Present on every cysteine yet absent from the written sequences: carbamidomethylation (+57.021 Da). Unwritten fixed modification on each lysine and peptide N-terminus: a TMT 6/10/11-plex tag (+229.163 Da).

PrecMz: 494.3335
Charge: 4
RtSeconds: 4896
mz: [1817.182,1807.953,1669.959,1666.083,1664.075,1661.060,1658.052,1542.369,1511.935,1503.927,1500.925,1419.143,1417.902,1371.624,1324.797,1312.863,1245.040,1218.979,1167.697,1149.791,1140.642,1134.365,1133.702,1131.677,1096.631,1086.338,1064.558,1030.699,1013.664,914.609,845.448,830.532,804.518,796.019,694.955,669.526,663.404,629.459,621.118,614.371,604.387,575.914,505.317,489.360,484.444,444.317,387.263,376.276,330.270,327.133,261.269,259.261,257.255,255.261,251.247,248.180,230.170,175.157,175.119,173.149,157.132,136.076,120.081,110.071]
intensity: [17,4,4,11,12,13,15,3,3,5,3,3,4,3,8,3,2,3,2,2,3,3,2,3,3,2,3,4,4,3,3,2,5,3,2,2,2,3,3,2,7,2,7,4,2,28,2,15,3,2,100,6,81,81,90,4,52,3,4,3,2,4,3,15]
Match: KVEVVKVEK
Chance of being right: 0.90
Formula: C80[13C]16H168N16[15N]4O22
Precursor error: -0.6 ppm
Share of listed intensity explained: 12%
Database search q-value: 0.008
Neutral mass: 1973.305 Da
Labelled peaks:
  230.170 cleaved tag
  376.276 y1
  387.263 y6³⁺
  505.317 y2
  604.387 y3
  914.609 b4

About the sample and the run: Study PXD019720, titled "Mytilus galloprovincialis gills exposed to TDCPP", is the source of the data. The sample material stems from Mytilus galloprovincialis. Conditions of this sample: run type: fraction series; material: gills; mixed conditions: control, solvent control (acetone) and TDCPP 10 µg/L at 7 and 28 days; extract: high pH reversed-phase peptide fraction; fraction: fraction 7. The peptides result from digestion with trypsin. For these measurements the instrument was LTQ Orbitrap Elite.